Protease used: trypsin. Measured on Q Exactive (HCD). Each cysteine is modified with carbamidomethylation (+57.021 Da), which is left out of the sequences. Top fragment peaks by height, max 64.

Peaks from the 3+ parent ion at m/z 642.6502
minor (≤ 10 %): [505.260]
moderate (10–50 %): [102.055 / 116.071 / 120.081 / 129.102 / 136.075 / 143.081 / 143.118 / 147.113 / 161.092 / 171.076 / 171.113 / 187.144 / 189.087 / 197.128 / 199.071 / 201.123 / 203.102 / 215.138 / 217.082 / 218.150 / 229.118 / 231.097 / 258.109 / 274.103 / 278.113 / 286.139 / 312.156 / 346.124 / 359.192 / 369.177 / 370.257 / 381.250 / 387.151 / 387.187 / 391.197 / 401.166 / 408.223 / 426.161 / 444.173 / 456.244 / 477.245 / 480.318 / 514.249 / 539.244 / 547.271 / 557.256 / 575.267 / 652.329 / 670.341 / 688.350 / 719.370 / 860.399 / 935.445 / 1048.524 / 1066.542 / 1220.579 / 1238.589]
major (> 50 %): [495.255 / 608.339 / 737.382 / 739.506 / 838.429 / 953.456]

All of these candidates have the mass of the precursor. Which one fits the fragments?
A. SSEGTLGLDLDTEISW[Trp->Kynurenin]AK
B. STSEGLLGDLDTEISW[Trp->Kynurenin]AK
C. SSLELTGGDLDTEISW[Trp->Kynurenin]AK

Candidate B, STSEGLLGDLDTEISW[Trp->Kynurenin]AK. How many b and y ions does each candidate match? 11 for A, 14 for B and 12 for C.

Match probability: 0.90
Peak identities: [(102.055, "Imm-E"), (129.102, "y1-H2O"), (143.118, "internal-GL-CO"), (147.113, "y1"), (161.092, "a2"), (171.076, "b2-H2O"), (171.113, "internal-GL"), (189.087, "b2"), (199.071, "internal-SE-H2O"), (201.123, "y2-NH3"), (203.102, "internal-TE-CO"), (217.082, "internal-SE"), (218.150, "y2"), (229.118, "internal-DL"), (231.097, "internal-TE"), (258.109, "b3-H2O"), (274.103, "internal-SEG"), (278.113, "internal-SW[Trp->Kynurenin]"), (286.139, "internal-LGD"), (346.124, "internal-DTE"), (387.151, "b4-H2O"), (387.187, "internal-SEGL"), (391.197, "y3-NH3"), (401.166, "internal-GDLD"), (408.223, "y3"), (444.173, "b5-H2O"), (477.245, "y4-H2O"), (495.255, "y4"), (547.271, "a6"), (557.256, "b6-H2O"), (575.267, "b6"), (608.339, "y5"), (670.341, "b7-H2O"), (688.350, "b7"), (719.370, "y6-H2O"), (737.382, "y6"), (838.429, "y7"), (860.399, "b9"), (935.445, "y8-H2O"), (953.456, "y8"), (1048.524, "y9-H2O"), (1066.542, "y9"), (1220.579, "y11-H2O"), (1238.589, "y11")]